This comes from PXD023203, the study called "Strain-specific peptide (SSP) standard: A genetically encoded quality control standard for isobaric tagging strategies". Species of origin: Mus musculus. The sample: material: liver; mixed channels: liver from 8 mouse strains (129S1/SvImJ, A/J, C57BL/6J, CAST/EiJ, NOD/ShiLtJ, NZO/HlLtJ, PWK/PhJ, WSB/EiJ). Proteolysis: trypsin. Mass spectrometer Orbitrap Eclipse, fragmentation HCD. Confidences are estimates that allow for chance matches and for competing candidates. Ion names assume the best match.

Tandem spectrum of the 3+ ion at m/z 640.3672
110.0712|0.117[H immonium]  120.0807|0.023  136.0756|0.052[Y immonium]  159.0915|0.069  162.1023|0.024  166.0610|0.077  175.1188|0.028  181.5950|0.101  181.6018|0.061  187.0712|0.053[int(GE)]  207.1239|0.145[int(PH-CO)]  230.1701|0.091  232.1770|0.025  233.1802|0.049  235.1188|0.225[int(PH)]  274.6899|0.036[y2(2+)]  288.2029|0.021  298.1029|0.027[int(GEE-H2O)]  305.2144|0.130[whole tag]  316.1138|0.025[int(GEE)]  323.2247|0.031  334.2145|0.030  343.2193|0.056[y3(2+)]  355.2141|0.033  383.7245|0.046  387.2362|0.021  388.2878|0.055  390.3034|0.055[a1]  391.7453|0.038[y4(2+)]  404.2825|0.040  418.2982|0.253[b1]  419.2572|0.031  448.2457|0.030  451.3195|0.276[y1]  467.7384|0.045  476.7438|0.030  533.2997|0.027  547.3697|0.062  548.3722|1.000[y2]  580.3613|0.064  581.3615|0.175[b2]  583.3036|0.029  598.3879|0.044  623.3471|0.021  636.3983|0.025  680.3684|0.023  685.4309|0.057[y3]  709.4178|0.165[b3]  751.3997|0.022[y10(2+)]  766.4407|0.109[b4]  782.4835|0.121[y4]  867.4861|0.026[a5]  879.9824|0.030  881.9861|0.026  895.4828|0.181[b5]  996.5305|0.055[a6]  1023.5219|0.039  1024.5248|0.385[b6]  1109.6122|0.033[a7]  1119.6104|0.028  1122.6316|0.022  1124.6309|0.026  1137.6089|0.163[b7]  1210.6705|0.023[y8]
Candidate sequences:
* [TMTpro]-IYQGEELPHPK[TMTpro], 99%
Error: -0.6 ppm
Intensity explained: 74%
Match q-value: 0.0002